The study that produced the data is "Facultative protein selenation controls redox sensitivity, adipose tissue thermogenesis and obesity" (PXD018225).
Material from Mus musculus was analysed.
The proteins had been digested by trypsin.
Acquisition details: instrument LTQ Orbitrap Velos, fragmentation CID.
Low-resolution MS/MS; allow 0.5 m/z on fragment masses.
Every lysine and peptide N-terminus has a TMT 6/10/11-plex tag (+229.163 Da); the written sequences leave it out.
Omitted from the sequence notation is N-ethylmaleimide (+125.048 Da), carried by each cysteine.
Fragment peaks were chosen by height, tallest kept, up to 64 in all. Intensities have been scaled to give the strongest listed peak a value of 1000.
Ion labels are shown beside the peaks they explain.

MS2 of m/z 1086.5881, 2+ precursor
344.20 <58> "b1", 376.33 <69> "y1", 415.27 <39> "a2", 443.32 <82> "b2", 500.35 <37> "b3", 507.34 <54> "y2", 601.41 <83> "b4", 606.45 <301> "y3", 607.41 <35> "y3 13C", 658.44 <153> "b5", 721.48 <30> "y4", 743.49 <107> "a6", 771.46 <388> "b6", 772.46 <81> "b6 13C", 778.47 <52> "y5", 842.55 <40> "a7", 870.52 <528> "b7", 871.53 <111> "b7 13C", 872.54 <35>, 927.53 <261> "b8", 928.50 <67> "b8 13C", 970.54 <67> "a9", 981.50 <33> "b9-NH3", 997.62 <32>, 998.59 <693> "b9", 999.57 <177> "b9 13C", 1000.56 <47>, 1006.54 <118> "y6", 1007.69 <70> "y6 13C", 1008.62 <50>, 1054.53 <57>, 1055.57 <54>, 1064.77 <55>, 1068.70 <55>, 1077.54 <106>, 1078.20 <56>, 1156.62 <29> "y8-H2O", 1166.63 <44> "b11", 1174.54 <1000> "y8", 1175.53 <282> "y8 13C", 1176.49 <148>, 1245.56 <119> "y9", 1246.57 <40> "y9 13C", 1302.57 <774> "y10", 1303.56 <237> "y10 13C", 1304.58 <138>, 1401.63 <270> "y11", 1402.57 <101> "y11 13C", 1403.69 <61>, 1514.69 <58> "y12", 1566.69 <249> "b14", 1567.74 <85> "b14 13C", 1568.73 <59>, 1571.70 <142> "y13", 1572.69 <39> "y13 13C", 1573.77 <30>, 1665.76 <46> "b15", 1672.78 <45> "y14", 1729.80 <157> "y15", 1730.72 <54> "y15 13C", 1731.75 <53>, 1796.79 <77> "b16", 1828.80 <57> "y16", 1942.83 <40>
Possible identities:
1. NVGTGLVGAPACGDVMK (0.99)
Mods: only the fixed ones
Calculated mass: 2171.1484 Da
Bonds covered: 15 of 16
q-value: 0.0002
Protein match: Iron-sulfur cluster assembly enzyme ISCU (Iscu, Q9D7P6)
Taxon: Mus musculus
Order taken from the database: P10-A11